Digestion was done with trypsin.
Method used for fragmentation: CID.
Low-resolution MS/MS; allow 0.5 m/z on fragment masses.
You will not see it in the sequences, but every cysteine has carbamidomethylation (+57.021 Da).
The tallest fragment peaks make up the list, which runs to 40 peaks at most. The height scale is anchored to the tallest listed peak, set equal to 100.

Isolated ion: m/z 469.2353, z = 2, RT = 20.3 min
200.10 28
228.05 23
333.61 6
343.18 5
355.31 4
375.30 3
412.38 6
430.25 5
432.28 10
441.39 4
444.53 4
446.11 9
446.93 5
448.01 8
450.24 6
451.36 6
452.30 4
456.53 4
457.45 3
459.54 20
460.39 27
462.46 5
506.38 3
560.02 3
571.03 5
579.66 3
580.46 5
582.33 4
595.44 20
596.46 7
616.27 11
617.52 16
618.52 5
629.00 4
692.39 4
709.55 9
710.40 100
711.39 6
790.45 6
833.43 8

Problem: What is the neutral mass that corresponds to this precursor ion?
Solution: That works out to 936.456 Da: (m/z − 1.00728) × 2.

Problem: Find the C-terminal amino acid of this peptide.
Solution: Residue: glutamate (E).

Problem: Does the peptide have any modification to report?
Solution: The answer is no.

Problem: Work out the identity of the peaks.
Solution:
  375.30 y3
  432.28 y4
  595.44 y5
  710.40 y6
  412.38 y7^2
  228.05 b2
  343.18 b3
  506.38 b4
  790.45 b7
  692.39 y6-H2O
  200.10 a2
  460.39 precursor-H2O^2
  596.46 y5 M+1
  711.39 y6 M+1

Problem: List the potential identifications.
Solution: NIDYGKVE
Confidence: 99%

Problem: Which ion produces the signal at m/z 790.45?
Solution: mz=790.45; ion=b7; description=the first 7 residues (NIDYGKV), charge 1+

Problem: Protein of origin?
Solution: Nucleotide-binding protein BSU11020 (yitK, O06746), residues 79 to 86.

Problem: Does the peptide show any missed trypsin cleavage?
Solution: 1, C-terminal to K6.

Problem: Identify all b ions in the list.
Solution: b2, b3, b4 and b7.